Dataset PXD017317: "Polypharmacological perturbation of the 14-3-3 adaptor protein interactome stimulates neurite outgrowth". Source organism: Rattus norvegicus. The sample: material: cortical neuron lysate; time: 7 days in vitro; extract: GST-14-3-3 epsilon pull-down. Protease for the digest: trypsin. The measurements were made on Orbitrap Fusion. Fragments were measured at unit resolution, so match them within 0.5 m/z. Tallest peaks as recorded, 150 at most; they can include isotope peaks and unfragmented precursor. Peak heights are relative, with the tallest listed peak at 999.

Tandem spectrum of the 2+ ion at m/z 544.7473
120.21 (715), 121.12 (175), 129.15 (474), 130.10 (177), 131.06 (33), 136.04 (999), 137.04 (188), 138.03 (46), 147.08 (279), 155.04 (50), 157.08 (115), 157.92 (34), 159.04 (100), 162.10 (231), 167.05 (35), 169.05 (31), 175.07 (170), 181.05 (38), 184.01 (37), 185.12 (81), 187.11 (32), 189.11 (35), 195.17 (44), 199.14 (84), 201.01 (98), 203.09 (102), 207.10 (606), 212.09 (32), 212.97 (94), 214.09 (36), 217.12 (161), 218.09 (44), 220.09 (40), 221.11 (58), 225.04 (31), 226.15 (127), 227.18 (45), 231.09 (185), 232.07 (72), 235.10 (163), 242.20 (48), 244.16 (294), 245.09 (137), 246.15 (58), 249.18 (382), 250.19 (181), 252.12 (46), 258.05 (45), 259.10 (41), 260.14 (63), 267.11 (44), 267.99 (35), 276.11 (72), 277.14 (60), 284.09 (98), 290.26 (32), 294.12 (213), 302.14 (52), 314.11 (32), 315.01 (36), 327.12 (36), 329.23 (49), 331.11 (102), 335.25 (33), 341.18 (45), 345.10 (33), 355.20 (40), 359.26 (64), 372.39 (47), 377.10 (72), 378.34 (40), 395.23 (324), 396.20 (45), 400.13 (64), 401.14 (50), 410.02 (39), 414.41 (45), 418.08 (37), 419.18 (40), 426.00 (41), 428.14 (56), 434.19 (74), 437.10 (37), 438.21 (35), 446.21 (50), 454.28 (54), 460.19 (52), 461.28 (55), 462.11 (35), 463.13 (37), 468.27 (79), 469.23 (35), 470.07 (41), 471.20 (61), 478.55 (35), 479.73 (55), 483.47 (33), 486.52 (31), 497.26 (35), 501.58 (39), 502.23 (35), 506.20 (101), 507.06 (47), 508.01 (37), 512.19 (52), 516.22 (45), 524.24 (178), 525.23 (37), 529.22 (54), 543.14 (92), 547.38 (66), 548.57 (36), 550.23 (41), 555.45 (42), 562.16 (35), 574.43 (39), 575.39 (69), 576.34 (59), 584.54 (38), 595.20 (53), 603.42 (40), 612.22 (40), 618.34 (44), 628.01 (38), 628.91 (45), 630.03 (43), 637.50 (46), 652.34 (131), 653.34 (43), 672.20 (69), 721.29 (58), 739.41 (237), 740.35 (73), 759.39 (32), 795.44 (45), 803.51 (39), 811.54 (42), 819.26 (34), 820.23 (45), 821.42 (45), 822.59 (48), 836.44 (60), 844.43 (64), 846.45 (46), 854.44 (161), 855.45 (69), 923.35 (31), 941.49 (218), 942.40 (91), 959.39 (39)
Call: FSDSGAETFK (99%)
Chemical formula: C48H69N11O18
Precursor error: -2.0 ppm
Explained intensity: 27%
Cleavages seen: 8 of 9
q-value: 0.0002
Order taken from the database: G5-A6
Explained peaks:
mz,ion
129.15,y1-H2O
147.08,y1
207.10,a2
217.12,b2-H2O
235.10,b2
294.12,y2
395.23,y3
396.20,y3 13C
419.18,b4-H2O
437.10,b4
506.20,y4-H2O
524.24,y4
525.23,y4 13C
652.34,y6
653.34,y6 13C
739.41,y7
740.35,y7 13C
854.44,y8
855.45,y8 13C
941.49,y9
942.40,b9